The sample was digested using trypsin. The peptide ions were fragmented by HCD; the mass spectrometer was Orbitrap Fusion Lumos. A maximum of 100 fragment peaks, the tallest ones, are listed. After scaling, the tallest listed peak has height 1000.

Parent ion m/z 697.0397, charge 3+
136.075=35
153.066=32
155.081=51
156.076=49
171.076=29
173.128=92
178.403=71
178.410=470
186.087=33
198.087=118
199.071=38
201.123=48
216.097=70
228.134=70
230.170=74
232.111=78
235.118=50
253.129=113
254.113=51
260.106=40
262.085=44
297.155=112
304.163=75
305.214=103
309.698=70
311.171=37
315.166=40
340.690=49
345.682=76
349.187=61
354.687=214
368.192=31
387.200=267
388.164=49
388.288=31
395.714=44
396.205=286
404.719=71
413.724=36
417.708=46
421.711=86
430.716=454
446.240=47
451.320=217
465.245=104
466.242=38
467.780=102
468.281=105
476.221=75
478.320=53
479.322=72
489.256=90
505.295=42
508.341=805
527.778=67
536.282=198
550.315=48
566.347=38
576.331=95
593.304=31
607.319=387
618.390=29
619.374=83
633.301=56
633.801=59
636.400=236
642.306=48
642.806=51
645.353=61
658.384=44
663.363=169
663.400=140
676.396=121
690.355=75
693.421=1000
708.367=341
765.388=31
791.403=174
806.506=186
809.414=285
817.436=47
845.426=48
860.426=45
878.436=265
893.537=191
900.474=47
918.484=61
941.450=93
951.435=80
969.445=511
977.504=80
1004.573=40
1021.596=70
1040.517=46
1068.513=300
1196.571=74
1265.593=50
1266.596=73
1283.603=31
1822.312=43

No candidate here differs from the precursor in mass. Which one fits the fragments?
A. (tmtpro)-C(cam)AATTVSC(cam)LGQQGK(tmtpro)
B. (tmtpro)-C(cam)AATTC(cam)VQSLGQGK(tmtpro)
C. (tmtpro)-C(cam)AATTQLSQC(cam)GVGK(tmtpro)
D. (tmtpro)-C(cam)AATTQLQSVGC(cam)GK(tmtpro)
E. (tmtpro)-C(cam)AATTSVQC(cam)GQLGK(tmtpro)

(tmtpro)-C(cam)AATTC(cam)VQSLGQGK(tmtpro), choice B. Compare the matched b and y ions: 9 for A, 16 for B, 7 for C, 7 for D and 9 for E.

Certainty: 0.99
Assigned peaks:
mz,ion
451.320,y1
508.341,y2
636.400,y3
693.421,y4
806.506,y5
893.537,y6
1021.596,y7
465.245,b1
536.282,b2
607.319,b3
708.367,b4
809.414,b5
969.445,b6
1068.513,b7
1196.571,b8
1283.603,b9
618.390,y3-H2O
619.374,y3-NH3
676.396,y4-NH3
1004.573,y7-NH3
690.355,b4-H2O
791.403,b5-H2O
951.435,b6-H2O
1265.593,b9-H2O
941.450,a6
1040.517,a7
173.128,internal SL-CO
186.087,internal GQ
198.087,internal QS-H2O
201.123,internal SL
216.097,internal QS
228.134,internal VQ
232.111,internal C(cam)V-CO
260.106,internal C(cam)V
262.085,internal TC(cam)
297.155,internal VQS-H2O
315.166,internal VQS
388.164,internal C(cam)VQ
305.214,whole tag
1266.596,b9-H2O iso1